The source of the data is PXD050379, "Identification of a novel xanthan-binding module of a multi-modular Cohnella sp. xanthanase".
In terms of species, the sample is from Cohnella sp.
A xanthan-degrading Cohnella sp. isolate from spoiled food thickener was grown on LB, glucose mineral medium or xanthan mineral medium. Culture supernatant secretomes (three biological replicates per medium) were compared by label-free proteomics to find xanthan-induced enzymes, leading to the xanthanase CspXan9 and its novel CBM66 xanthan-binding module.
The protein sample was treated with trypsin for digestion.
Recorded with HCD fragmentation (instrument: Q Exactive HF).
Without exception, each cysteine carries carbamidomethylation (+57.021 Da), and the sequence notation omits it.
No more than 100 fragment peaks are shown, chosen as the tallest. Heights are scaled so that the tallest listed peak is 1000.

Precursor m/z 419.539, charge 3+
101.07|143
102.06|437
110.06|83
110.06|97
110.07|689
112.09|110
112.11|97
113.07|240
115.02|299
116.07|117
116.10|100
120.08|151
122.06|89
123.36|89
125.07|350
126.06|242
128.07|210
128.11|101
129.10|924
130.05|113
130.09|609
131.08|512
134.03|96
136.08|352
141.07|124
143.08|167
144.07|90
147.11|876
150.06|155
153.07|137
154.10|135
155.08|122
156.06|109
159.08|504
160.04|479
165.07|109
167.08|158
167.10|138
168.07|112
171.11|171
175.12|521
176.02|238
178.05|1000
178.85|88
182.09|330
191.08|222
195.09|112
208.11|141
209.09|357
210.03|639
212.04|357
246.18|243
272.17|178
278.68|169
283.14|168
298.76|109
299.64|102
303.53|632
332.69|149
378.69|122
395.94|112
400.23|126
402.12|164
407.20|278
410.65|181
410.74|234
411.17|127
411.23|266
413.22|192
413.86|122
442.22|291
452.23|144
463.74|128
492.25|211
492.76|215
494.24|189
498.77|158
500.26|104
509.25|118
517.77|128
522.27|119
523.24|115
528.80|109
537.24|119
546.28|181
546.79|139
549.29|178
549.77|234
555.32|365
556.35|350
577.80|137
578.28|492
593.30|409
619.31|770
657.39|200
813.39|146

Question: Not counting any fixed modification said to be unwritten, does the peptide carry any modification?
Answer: Yes. Mods: oxidation on M10.

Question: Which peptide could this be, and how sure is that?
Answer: TGDGLGHPEM[+15.9949]VK - 99%

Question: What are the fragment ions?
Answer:
E immonium: 102.06
H immonium: 110.07
y1-18: 129.10
y1-17: 130.09
a2: 131.08
b2-18: 141.07
y1: 147.11
b2: 159.08
y2: 246.18
y6^2: 378.69
y7^2: 407.20
precursor-17^3: 413.86
y8^2: 463.74
y9^2: 492.25
y9^2 M+1: 492.76
y10-64^2: 517.77
y4: 522.27
y11-64^2: 546.28
y10^2: 549.77
y5-64: 555.32
y11^2: 578.28
y5: 619.31
y7: 813.39

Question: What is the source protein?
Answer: Putative NAD(P)H nitroreductase (KB449_34785, A0ABT6TTH9, Cohnella hashimotonis), residues 140 to 151.

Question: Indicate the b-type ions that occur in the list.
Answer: b2.